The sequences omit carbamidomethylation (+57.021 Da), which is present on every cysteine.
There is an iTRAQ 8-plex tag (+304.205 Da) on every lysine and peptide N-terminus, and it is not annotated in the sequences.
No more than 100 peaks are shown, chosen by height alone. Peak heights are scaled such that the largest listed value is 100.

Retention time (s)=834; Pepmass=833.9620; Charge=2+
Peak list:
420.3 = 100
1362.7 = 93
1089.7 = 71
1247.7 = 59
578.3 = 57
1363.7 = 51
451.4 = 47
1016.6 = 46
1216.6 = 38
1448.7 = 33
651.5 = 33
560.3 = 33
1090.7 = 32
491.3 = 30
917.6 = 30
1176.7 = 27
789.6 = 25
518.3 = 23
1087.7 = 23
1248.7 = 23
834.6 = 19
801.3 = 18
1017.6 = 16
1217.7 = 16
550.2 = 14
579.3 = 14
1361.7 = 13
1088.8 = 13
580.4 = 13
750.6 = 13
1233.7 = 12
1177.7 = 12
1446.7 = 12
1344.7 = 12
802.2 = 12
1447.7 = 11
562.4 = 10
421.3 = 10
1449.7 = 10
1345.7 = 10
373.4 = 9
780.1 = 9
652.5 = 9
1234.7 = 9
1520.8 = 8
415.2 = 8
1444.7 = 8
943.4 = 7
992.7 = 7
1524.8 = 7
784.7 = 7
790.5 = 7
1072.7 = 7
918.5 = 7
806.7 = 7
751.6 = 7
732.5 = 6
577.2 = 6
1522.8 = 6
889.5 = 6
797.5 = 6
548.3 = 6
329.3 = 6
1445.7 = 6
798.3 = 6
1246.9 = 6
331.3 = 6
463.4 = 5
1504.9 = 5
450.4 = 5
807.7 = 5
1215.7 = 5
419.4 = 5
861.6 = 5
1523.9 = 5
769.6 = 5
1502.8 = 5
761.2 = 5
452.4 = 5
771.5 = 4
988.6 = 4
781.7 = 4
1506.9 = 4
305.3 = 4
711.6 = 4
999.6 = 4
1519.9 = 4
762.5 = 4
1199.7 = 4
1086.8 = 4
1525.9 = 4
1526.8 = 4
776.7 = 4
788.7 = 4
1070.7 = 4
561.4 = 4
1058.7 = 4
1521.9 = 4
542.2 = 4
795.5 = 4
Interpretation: DASPNQVAEK
Reliability: 0.99
PTMs: only the fixed ones
Monoisotopic mass: 1665.9147 Da
Share of listed intensity explained: 61%
Bond coverage: 9 of 9
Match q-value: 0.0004
Marked peaks: {"420.3": "b1", "421.3": "b1 iso1", "451.4": "y1", "452.4": "y1 iso1", "463.4": "a2", "491.3": "b2", "550.2": "a3", "560.3": "b3-H2O", "562.4": "y2-H2O", "578.3": "b3", "579.3": "b3 iso1", "580.4": "y2", "651.5": "y3", "652.5": "y3 iso1", "732.5": "y4-H2O", "750.6": "y4", "751.6": "y4 iso1", "771.5": "b5-H2O", "789.6": "b5", "790.5": "b5 iso1", "861.6": "y5-NH3", "889.5": "a6", "917.6": "b6", "918.5": "b6 iso1", "992.7": "y6", "999.6": "b7-NH3", "1016.6": "b7", "1017.6": "b7 iso1", "1070.7": "b8-NH3", "1072.7": "y7-NH3", "1087.7": "b8", "1088.8": "b8 iso1", "1089.7": "y7", "1090.7": "y7 iso1", "1176.7": "y8", "1177.7": "y8 iso1", "1199.7": "b9-NH3", "1216.6": "b9", "1217.7": "b9 iso1", "1247.7": "y9", "1248.7": "y9 iso1"}

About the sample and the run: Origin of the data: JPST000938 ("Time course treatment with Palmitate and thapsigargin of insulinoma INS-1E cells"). Species of origin: Rattus rattus. Recorded for this sample: material: INS-1E insulinoma cells; strain: INS-1E. Protease for the digest: trypsin. Instrument: LTQ Orbitrap Velos (fragmentation by CID). Fragment tolerance: 0.5 m/z.